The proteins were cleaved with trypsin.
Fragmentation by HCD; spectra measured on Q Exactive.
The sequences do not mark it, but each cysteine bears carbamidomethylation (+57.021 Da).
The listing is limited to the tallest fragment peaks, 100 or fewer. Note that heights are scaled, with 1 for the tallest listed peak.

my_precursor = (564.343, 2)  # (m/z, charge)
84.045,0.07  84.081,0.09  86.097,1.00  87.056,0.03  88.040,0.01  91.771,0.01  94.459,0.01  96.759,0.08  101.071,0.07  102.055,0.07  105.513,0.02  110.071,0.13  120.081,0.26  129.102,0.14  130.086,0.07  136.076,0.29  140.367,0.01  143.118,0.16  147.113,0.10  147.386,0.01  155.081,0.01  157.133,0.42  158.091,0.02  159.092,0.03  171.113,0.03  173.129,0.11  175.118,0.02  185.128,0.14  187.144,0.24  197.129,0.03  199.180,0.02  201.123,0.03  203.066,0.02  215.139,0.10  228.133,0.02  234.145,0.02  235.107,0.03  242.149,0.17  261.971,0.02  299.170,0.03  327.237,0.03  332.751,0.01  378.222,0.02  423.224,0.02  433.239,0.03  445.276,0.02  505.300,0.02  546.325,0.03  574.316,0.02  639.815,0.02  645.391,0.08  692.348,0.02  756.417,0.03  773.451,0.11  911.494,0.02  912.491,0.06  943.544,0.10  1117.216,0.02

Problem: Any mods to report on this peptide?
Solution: No, nothing to report.

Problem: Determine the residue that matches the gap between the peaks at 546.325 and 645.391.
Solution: Gap: 99.066 | Match: valine (V) | Residue mass: 99.068

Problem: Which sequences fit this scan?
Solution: AIGIQVLNTAK, probability 99%

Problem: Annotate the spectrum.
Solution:
84.045 → Q-NH3 immonium
84.081 → K-NH3 immonium
86.097 → L/I immonium
87.056 → N immonium
101.071 → Q immonium
129.102 → y1-H2O
130.086 → y1-NH3
143.118 → int(IG-CO)
147.113 → y1
157.133 → a2
171.113 → int(IG)
185.128 → b2
201.123 → y2-NH3
228.133 → int(QV)
242.149 → b3
299.170 → int(GIQ)
378.222 → y7-H2O++
433.239 → y4
546.325 → y5
645.391 → y6
756.417 → y7-NH3
773.451 → y7

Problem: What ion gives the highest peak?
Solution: It is L/I immonium at m/z 86.097: the immonium ion of leucine or isoleucine.